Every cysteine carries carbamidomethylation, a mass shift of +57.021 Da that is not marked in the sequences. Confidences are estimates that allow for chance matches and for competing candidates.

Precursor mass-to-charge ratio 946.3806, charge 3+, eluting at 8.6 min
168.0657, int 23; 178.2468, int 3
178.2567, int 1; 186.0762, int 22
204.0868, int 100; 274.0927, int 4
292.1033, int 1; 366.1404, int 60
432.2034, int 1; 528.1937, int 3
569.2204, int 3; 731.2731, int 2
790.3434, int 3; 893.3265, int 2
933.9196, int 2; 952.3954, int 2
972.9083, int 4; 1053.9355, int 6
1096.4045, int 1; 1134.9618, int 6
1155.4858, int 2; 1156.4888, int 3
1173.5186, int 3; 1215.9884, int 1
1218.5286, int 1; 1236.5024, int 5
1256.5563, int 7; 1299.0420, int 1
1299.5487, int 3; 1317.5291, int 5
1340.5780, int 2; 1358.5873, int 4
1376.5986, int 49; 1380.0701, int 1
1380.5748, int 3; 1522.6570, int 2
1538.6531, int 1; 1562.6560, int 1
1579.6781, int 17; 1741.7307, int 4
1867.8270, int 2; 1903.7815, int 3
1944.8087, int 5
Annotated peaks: none
Leading candidate: no confident match

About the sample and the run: Species: Homo sapiens. The protease here was trypsin. Acquired on Orbitrap Fusion Lumos with HCD.